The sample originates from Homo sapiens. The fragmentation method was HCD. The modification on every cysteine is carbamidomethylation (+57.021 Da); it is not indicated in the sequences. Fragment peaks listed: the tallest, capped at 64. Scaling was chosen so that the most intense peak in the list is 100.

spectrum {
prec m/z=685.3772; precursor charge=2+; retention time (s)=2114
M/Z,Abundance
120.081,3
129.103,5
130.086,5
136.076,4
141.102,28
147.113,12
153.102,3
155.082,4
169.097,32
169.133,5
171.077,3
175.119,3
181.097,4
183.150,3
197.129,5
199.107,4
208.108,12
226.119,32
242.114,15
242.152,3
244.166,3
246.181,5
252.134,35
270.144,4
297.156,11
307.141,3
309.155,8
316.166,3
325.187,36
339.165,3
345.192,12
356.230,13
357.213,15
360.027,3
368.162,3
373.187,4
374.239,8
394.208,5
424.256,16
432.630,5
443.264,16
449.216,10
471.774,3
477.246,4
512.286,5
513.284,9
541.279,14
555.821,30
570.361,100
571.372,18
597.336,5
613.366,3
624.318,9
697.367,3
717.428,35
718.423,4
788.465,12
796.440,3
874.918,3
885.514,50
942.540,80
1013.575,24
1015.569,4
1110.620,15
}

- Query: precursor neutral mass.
  Neutral mass = 2 × (m/z − 1.00728) = 1368.740 Da.

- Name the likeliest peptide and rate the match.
  ASTPAGPAFPVQVK - 0.99

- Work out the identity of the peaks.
  120.081 F immonium, 129.103 y1-H2O, 130.086 y1-NH3, 141.102 internal PA-CO, 147.113 y1, 155.082 internal GP, 169.097 internal PA, 169.133 internal PV-CO, 181.097 internal TP-H2O, 197.129 internal PV, 199.107 internal TP, 226.119 internal PAG, 242.114 b3-H2O, 246.181 y2, 252.134 internal TPA-H2O, 270.144 internal TPA, 297.156 internal AGPA, 316.166 internal PAF, 325.187 internal PVQ, 339.165 b4-H2O, 356.230 y3-H2O, 357.213 y3-NH3, 373.187 internal GPAF, 374.239 y3, 394.208 internal PAGPA, 424.256 internal PVQV, 443.264 y8++, 471.774 y9++, 512.286 internal PAFPV, 541.279 internal PAGPAF, 555.821 y11++, 570.361 y5, 597.336 y12-H2O++, 717.428 y6, 788.465 y7, 885.514 y8, 942.540 y9, 1013.575 y10, 1110.620 y11

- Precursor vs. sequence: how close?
  The theoretical value, m/z 685.3774, yields a relative error of -0.2 ppm.